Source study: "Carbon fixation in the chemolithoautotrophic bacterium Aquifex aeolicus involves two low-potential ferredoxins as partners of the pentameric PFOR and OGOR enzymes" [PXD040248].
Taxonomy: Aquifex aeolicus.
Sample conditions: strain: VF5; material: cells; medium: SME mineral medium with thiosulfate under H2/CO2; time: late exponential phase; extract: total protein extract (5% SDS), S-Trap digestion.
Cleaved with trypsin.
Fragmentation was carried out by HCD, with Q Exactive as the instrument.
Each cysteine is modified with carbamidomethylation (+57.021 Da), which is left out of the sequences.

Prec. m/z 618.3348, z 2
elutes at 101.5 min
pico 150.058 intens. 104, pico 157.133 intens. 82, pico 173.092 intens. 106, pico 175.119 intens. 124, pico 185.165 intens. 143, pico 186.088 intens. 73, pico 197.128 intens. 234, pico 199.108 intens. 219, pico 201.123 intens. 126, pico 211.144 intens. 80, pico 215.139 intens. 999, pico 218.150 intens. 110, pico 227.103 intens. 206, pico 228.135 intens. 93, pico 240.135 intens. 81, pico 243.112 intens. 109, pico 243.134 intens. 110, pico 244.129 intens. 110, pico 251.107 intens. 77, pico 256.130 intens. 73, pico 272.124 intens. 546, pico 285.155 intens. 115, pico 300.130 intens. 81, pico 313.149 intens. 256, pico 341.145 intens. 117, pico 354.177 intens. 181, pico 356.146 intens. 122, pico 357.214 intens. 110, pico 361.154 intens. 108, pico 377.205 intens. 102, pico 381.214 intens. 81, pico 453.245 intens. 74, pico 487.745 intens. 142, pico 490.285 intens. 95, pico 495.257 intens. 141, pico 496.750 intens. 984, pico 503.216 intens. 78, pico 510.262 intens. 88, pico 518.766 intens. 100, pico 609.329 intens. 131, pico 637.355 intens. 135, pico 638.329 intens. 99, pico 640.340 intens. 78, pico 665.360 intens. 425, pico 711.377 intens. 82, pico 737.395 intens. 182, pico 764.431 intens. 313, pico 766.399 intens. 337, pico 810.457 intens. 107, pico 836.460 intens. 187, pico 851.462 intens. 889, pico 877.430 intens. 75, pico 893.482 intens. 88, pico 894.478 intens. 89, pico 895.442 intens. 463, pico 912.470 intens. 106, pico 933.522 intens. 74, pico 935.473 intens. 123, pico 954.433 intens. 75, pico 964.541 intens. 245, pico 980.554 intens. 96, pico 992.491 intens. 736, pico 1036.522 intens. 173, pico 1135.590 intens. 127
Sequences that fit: {"GDVISVGLNYAK": "confident"}
Modifications: none; Elemental formula: C55H90N14O18; Precursor error: -0.6 ppm; Bond coverage: 7 of 11; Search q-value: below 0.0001; Source protein: Uncharacterized protein aq_693 (aq_693, O66915); Location: 264-275; Organism: Aquifex aeolicus; Precursor neutral mass: 1234.655 Da; Order not fixed by the main ion series: G1-V3, G7-L8, A11-K12
Fragment annotation: y2-NH3 201.123; y2 218.150; a3 244.129; b3 272.124; int. GLN 285.155; int. ISVG 357.214; y3 381.214; y4 495.257; precursor-H2O^2+ 609.329; y6 665.360; y7 764.431; y8 851.462; y9 964.541